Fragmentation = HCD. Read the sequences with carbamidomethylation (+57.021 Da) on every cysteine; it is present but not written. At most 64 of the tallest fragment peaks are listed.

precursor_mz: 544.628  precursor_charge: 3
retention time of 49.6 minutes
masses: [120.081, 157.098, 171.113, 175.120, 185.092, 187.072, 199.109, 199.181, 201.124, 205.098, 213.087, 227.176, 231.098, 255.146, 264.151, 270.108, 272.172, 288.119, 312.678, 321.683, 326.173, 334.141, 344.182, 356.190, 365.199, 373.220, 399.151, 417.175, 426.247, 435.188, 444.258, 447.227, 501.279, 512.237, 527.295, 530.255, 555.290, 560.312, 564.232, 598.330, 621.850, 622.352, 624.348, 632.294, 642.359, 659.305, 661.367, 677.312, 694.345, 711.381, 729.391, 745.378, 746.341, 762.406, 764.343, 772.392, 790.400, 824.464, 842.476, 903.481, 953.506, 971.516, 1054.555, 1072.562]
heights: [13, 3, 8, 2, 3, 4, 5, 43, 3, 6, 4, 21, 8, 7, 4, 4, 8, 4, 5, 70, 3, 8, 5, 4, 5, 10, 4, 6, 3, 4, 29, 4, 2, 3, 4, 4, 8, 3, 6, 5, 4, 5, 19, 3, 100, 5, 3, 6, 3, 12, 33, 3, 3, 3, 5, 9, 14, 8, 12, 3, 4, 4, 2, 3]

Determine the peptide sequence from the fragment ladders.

The precursor appears at m/z 544.628 with charge 3+; its neutral mass is 1630.862 Da.

From a start of water plus a proton (19.018), the y ions read from the C-terminal end:
y1 175.120: +156.102 = R
y2 272.172: +97.052 = P
y3 373.220: +101.048 = T
y4 444.258: +71.038 = A
y6 642.359: +198.101 = a gap (could be P + T, in either order)
y7 729.391: +87.032 = S
y8 842.476: +113.085 = L/I
y9 971.516: +129.040 = E
y10 1072.562: +101.046 = T
How far from the last y ion to MH+? 559.31 = residues left unassigned

We read the b series from the N-terminus, starting from a proton (1.007):
b2 227.176: +226.169 = a gap consistent with L/I + L/I
b ion 560.312: +333.136 = a gap (could be F + W, in either order)
b ion 790.400: +230.088 = a gap (could be E + T, in either order)
b ion 903.481: +113.081 = L/I

Result: (226.169 Da)(333.136 Da)TELS(198.101 Da)ATPR, incomplete where a mass is shown. I and L are not distinguished.

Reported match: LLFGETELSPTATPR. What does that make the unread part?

The gap of 226.169 is LL, calculated 226.168.
The gap of 333.136 is FGE, calculated 333.132.
The gap of 198.101 is PT, calculated 198.100.
Its calculated mass is 1630.857 Da, and the precursor gives 1630.862.

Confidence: confident, 99%
Labelled peaks: imm F (120.081); int SP-28 (157.098); int PT-28 (171.113); y1 (175.120); int SP (185.092); int GE (187.072); int PT (199.109); a2 (199.181); int LS (201.124); int FG (205.098); int ET-18 (213.087); b2 (227.176); int ET (231.098); y2-17 (255.146); y5-18^2 (264.151); int GET-18 (270.108); y2 (272.172); int GET (288.119); y6-18^2 (312.678); y6^2 (321.683); int TEL-18 (326.173); int FGE (334.141); int TEL (344.182); y3-17 (356.190); y7^2 (365.199); y3 (373.220); y4-18 (426.247); int FGET (435.188); y4 (444.258); int LFGE (447.227); y5-18 (527.295); b5 (560.312); y6-18 (624.348); y6 (642.359); y13-18^2 (694.345); y7-18 (711.381); y7 (729.391); a7 (762.406); b7-18 (772.392); b7 (790.400); y8-18 (824.464); y8 (842.476); b8 (903.481); y9-18 (953.506); y9 (971.516); y10-18 (1054.555); y10 (1072.562)